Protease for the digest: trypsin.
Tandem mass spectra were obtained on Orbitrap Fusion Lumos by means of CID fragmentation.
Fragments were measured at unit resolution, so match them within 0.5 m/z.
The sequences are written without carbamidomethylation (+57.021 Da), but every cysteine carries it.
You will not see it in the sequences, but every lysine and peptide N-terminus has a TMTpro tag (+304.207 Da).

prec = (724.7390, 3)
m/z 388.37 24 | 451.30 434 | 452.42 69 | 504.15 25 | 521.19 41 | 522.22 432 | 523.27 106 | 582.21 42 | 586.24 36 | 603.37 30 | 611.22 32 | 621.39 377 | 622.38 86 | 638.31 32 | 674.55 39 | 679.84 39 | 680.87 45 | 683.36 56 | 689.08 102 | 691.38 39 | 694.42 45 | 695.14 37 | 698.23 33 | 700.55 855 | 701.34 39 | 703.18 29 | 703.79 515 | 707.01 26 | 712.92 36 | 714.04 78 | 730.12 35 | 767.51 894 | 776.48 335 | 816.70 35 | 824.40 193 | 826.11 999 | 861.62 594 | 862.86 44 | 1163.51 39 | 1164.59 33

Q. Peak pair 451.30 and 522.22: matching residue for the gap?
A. The observed gap, 70.92, agrees with the residue mass of alanine (A), 71.04.

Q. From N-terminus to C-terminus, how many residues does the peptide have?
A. Its length is 15 residues.

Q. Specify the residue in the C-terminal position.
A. Lysine, symbol K.

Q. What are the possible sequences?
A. {"YGIGEPLESDSVVAK": "confident, 99%"}

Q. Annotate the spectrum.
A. 826.11: b13^2; 767.51: b12-H2O^2; 861.62: b14^2; 451.30: y1; 522.22: y2; 621.39: y3; 776.48: b12^2; 824.40: b5 or y13^2; 523.27: y2+i; 622.38: y3+i; 452.42: y1+i; 683.36: b10^2; 582.21: b8^2; 1163.51: b8; 1164.59: b8+i; 638.31: b3; 603.37: y3-H2O